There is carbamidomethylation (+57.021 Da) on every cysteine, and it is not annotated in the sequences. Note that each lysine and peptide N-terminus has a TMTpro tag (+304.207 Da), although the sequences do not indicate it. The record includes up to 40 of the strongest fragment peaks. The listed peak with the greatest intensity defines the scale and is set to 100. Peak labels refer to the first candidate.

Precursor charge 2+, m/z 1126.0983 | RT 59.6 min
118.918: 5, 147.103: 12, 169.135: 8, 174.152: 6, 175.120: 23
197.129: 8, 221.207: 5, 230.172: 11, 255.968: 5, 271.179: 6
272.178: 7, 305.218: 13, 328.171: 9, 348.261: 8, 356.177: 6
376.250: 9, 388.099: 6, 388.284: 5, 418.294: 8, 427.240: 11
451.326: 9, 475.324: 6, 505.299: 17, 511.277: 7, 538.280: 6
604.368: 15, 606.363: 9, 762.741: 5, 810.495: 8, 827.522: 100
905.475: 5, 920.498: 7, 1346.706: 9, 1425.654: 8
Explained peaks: 175.120: y1 +R, 827.522: y7, 1346.706: y11, 376.250: b1 +A, 505.299: b2 +E, 604.368: b3 +V, 905.475: b5 +WD, 271.179: y2-NH3, 810.495: y7-NH3, 348.261: a1, 169.135: int PV-CO, 197.129: int PV, 328.171: int PVM, 427.240: int PVMV, 305.218: intact tag
Best match: AEVWDQEFDPVMVILR [0.90]
Mods: only the fixed ones; Elemental formula: C97[13C]7H160N22[15N]2O29S; Mass error: +6.3 ppm; Explained intensity: 65%; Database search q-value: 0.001; Protein: E3 ubiquitin-protein ligase UBR3 (Ubr3, Q5U430); Location: 856-871; Taxon: Mus musculus; Measured neutral mass: 2250.182 Da

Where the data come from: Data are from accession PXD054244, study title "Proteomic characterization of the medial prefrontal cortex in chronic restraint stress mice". Sample species: Mus musculus. Experimental condition: material: medial prefrontal cortex. The sample was digested using trypsin. Mass spectrometer used: Orbitrap Fusion Lumos.